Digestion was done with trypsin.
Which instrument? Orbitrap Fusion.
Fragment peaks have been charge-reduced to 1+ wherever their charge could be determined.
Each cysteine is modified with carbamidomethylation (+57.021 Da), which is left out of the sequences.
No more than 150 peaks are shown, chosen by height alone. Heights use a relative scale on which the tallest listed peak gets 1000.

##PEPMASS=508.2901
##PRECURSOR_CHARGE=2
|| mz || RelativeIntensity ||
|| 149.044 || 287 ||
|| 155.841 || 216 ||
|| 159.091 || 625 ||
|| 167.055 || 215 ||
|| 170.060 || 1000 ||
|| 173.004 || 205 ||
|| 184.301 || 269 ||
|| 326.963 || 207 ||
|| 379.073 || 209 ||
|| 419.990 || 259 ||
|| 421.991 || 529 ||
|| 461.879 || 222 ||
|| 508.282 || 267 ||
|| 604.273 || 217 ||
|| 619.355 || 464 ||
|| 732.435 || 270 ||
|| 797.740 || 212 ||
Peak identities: 619.355 is y5, 732.435 is y6 +L, 159.091 is imm(W)
Peptide call: WPLSLFPR
Certainty: 0.90
PTMs: none; Elemental formula: C51H74N12O10; Precursor error: +0.6 ppm; Observed mass: 1014.566 Da; Order not shown by the fragments: W1-P2, S4-R8